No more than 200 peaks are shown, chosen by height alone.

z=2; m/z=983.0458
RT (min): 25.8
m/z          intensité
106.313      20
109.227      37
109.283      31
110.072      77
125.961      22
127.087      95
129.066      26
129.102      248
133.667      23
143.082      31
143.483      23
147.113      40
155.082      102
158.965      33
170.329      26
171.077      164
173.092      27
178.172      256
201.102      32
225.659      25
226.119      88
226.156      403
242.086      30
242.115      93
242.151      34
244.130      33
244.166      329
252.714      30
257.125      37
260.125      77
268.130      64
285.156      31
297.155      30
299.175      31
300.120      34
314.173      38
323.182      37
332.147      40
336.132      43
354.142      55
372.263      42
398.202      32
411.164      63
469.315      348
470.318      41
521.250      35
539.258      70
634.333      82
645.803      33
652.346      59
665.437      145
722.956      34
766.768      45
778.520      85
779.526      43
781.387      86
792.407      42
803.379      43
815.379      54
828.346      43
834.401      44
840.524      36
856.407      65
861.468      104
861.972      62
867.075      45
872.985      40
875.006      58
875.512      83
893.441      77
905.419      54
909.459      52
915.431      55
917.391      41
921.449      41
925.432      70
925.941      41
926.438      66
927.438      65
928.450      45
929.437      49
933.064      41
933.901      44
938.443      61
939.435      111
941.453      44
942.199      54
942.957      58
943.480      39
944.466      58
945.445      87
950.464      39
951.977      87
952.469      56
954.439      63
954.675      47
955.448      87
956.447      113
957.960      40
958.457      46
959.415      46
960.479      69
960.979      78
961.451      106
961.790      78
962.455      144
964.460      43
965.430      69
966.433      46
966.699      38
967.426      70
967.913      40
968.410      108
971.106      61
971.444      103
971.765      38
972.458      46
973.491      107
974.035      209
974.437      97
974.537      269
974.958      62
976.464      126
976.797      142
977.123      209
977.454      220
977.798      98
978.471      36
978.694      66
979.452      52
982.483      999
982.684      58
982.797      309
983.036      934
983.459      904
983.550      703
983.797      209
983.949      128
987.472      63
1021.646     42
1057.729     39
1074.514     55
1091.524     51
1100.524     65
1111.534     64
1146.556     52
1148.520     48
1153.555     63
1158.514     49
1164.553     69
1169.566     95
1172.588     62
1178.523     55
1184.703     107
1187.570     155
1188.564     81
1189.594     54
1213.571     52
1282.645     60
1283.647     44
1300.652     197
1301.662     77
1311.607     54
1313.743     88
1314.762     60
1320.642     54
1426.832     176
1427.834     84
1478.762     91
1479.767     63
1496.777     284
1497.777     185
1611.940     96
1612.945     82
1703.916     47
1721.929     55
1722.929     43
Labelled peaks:
imm H: 110.072
y1-H2O: 129.102
y1: 147.113
y2-H2O: 226.156
y2: 244.166
internal-HGK: 323.182
b3-H2O: 336.132
b3: 354.142
y3: 372.263
b4: 411.164
y4: 469.315
y4 iso1: 470.318
b5-H2O: 521.250
b5: 539.258
b6-H2O: 634.333
b6: 652.346
y6: 665.437
y7: 778.520
y7 iso1: 779.526
b7: 781.387
b15²⁺: 861.468
b15²⁺ iso1: 861.972
y15²⁺: 875.006
y15²⁺ iso1: 875.512
prec-H2O²⁺: 974.035
prec-H2O²⁺ iso1: 974.537
y9: 1021.646
b10-H2O: 1169.566
y10: 1184.703
b10: 1187.570
b10 iso1: 1188.564
b11-H2O: 1282.645
b11-H2O iso1: 1283.647
b11: 1300.652
b11 iso1: 1301.662
y11: 1313.743
y12: 1426.832
y12 iso1: 1427.834
b13-H2O: 1478.762
b13-H2O iso1: 1479.767
b13: 1496.777
b13 iso1: 1497.777
y14: 1611.940
y14 iso1: 1612.945
b15-H2O: 1703.916
b15: 1721.929
b15 iso1: 1722.929
Candidate sequences: {"ESHGKLEYKDIPVPKPK": "99%"}
Modified residues: none | Error: +2.0 ppm | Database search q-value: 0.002 | Protein: Alcohol dehydrogenase 1 (ADH1, P00330) | Protein positions: 14-30 | Precursor neutral mass: 1964.077 Da | Order not shown by the fragments: E1-S2, K9-D10, P12-V13

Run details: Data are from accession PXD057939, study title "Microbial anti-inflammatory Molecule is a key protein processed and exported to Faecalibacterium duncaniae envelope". Organism of origin: Faecalibacterium duncaniae. The study characterises the localisation and processing of the anti-inflammatory protein MAM in Faecalibacterium duncaniae A2-165. Culture supernatant peptides were sampled across growth (6, 9, 18, 25 h; four replicate cultures), and envelope and cytoplasmic fractions and a LiCl surface extract were profiled by proteomics. The sample: strain: A2-165; medium: BHIS-GAC (brain heart infusion, yeast extract, glucose, acetate, cysteine); material: culture supernatant; extract: Oasis HLB solid-phase extraction, 10 kDa filtrate (peptides); time: 25 h (late stationary phase). The spectra come from peptides that were not subjected to protease digestion. The instrument was Orbitrap Fusion Lumos, and the fragmentation method was HCD.